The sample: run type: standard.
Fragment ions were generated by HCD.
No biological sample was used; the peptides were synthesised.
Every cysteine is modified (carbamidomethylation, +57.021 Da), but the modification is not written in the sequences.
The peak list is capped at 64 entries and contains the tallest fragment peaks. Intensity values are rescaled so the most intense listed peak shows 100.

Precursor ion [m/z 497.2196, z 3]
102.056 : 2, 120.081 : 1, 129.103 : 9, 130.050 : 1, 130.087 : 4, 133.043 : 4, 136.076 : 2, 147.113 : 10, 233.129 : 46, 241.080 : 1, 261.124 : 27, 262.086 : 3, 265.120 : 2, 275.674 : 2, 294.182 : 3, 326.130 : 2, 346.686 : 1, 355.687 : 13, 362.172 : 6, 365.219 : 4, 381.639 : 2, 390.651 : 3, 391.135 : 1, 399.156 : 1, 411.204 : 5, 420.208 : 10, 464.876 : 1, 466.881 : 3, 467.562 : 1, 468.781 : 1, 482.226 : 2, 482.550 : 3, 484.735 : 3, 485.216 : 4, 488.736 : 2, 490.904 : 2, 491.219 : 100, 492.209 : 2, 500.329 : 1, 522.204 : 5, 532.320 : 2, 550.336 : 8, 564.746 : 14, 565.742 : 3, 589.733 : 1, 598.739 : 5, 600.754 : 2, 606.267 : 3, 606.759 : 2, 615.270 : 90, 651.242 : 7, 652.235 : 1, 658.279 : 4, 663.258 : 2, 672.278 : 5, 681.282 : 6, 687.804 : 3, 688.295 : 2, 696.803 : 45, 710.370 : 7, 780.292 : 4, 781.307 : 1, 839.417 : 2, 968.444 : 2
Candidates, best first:
  PYTCEECGKAFK	confident
Chemical formula: C64H96N16O21S2
Precursor mass error: -0.5 ppm
Intensity explained: 89%
Cleavages seen: 10 of 11
Neutral mass: 1488.637 Da
Fragment assignments: 147.113 -> y1 +K; 294.182 -> y2 +F; 365.219 -> y3 +A; 550.336 -> y5 +GK; 275.674 -> y5++; 710.370 -> y6 +C; 355.687 -> y6++; 839.417 -> y7 +E; 420.208 -> y7++; 968.444 -> y8 +E; 484.735 -> y8++; 564.746 -> y9++ +C; 615.270 -> y10++ +T; 696.803 -> y11++ +Y; 261.124 -> b2 +PY; 362.172 -> b3 +T; 522.204 -> b4 +C; 651.242 -> b5 +E; 780.292 -> b6 +E; 598.739 -> b10++; 672.278 -> b11++ +F; 129.103 -> y1-H2O; 130.087 -> y1-NH3; 411.204 -> y7-H2O++; 606.267 -> y10-H2O++; 606.759 -> y10-NH3++; 687.804 -> y11-H2O++; 688.295 -> y11-NH3++; 589.733 -> b10-H2O++; 233.129 -> a2; 491.219 -> prec-H2O+++; 262.086 -> int(TC); 265.120 -> int(YT); 102.056 -> imm(E); 120.081 -> imm(F); 133.043 -> imm(C(cam)); 136.076 -> imm(Y)